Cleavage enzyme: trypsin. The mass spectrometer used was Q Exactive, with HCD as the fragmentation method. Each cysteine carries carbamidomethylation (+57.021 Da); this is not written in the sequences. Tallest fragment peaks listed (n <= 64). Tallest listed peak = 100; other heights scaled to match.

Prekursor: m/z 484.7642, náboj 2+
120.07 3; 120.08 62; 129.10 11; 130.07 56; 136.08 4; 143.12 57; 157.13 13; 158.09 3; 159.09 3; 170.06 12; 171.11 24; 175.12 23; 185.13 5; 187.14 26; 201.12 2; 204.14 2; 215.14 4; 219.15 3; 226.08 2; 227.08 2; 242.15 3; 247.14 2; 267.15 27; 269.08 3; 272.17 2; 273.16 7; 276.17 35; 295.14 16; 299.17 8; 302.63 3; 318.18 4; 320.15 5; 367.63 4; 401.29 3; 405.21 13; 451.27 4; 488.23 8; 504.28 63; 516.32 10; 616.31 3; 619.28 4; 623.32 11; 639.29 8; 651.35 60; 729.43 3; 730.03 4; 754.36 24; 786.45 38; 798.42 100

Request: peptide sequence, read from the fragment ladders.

Since the precursor at m/z 484.7642 has charge 2+, its neutral mass is 967.514 Da.

The y ladder begins at 19.018 (water plus a proton) and is read from the C-terminus:
y1 175.12: +156.10 = R
y2 276.17: +101.05 = T
y3 405.21: +129.04 = E
y4 504.28: +99.07 = V
y5 651.35: +147.07 = F
y6 798.42: +147.07 = F
Going from the last y ion to the whole peptide (MH+): 170.10 = maybe A + V, or G + L/I; order not shown

b series | from N-terminus | start H+ (1.007):
b2 171.11: +170.10 = maybe A + V, or G + L/I; order not shown
b3 318.18: +147.07 = F

These singly charged ions give only part of the sequence: [gap 170.10]FFVETR.

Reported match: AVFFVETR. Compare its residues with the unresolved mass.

170.10 = AV (calculated 170.106)
Its calculated mass is 967.513 Da, and the precursor gives 967.514.

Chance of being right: 99%
Marked peaks: 120.08 F immonium, 143.12 a2, 158.09 y1-17, 171.11 b2, 175.12 y1, 219.15 int(VF-28), 247.14 int(VF), 267.15 int(FF-28), 276.17 y2, 295.14 int(FF), 318.18 b3, 405.21 y3, 504.28 y4, 651.35 y5, 798.42 y6